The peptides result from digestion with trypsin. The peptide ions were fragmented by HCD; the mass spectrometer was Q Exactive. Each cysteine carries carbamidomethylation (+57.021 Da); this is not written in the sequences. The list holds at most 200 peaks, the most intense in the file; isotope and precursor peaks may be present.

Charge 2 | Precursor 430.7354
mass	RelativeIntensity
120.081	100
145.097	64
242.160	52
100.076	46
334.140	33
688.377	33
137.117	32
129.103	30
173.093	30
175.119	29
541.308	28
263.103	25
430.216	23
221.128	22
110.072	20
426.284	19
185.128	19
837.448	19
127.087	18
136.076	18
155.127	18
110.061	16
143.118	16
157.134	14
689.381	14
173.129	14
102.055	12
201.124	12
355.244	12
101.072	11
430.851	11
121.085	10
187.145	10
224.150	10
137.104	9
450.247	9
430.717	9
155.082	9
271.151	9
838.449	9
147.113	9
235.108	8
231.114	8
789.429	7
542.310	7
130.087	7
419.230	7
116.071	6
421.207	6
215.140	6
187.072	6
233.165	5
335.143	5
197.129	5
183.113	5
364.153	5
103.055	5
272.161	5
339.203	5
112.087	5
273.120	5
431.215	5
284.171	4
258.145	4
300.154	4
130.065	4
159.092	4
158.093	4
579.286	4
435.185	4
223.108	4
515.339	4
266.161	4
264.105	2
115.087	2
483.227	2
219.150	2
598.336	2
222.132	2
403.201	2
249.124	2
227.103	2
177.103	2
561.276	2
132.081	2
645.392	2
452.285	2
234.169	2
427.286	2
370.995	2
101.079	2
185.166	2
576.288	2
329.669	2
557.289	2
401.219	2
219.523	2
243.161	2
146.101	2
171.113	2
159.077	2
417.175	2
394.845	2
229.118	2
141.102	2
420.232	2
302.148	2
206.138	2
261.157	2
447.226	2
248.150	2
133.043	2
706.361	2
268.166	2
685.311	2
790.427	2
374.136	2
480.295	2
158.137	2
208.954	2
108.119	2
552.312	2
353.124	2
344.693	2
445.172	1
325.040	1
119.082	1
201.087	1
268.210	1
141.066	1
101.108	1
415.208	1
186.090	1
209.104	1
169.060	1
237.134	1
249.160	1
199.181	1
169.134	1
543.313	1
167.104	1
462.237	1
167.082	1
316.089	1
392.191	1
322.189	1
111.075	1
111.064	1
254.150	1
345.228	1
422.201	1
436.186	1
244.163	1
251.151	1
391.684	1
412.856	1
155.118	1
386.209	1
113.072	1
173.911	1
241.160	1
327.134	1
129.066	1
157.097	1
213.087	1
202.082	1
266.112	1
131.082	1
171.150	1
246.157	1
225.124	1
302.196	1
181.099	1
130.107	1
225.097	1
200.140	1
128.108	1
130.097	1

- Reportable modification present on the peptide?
  Yes. Reportable: a heavy SILAC label on K8.

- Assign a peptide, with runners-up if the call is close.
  {"ATFDAISK[Label:13C(6)15N(2)]": 0.99}

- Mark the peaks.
    120.081 immonium F
  121.085 immonium F isotope
  137.117 y(1)-H2O
  145.097 a(2)
  146.101 a(2) isotope
  155.082 b(2)-H2O
  155.127 y(1)
  173.093 b(2)
  224.150 y(2)-H2O
  242.160 y(2)
  243.161 y(2) isotope
  254.150 int(AIS-H2O)
  272.161 int(AIS)
  300.154 int(DAI)
  302.148 b(3)-H2O
  334.140 int(FDA)
  335.143 int(FDA) isotope
  344.693 y(6)^2+
  355.244 y(3)
  364.153 int(TFD)
  386.209 y(7)-H2O^2+
  417.175 b(4)-H2O
  426.284 y(4)
  427.286 y(4) isotope
  435.185 b(4)
  436.186 b(4) isotope
  447.226 int(FDAI)
  541.308 y(5)
  542.310 y(5) isotope
  543.313 y(5) 2nd isotope
  688.377 y(6)
  689.381 y(6) isotope
  789.429 y(7)
  790.427 y(7) isotope

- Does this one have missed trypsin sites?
  None.

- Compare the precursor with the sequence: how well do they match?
  With a calculated m/z of 430.7338, the error comes to +3.7 ppm.

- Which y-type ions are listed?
  y1, y2, y3, y4, y5, y6 and y7.

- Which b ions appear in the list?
  b2 and b4.